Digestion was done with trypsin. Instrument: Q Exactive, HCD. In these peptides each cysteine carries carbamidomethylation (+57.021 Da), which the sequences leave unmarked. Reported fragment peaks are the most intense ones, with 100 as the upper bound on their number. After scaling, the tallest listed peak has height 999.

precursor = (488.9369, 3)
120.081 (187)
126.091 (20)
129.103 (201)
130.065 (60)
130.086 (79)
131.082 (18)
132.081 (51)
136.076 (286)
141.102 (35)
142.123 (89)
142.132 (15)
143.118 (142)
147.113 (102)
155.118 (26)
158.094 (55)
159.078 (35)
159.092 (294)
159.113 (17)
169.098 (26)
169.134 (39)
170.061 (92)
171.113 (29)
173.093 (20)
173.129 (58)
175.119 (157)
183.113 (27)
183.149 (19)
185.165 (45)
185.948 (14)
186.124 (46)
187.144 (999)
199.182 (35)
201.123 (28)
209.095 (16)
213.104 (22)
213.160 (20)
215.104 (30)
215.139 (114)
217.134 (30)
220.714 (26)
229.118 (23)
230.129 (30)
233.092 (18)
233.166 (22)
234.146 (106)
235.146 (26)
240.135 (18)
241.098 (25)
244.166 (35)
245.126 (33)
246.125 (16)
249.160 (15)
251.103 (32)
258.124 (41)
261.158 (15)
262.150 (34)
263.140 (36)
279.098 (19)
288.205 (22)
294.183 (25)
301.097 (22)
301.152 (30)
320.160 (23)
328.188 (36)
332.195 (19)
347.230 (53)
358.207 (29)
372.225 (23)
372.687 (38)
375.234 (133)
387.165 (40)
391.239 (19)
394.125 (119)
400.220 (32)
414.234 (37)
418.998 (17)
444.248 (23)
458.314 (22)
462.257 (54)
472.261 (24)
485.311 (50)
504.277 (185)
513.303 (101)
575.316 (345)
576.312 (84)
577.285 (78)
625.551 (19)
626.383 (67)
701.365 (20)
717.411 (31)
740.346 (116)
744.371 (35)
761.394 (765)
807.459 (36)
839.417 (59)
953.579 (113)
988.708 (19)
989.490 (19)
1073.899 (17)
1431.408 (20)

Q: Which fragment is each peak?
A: 147.11: y1 | 234.15: y2 | 347.23: y3 | 462.26: y4 | 577.29: y5 | 740.35: y6 | 839.42: y7 | 186.12: b2 | 301.15: b3 | 400.22: b4 | 513.30: b5 | 626.38: b6 | 129.10: y1-H2O | 130.09: y1-NH3 | 444.25: y4-H2O | 169.10: b2-NH3 | 372.23: a4 | 485.31: a5 | 136.08: imm. Y

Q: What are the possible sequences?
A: GKDVLIVYDDLSK, 99%

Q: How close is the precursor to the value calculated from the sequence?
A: Calculation gives m/z 488.9363, hence an error of +1.2 ppm.

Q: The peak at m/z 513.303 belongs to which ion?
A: The ion b5 accounts for m/z 513.303: the first 5 residues (GKDVL), charge 1+.

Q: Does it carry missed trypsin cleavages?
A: 1 missed: after K2.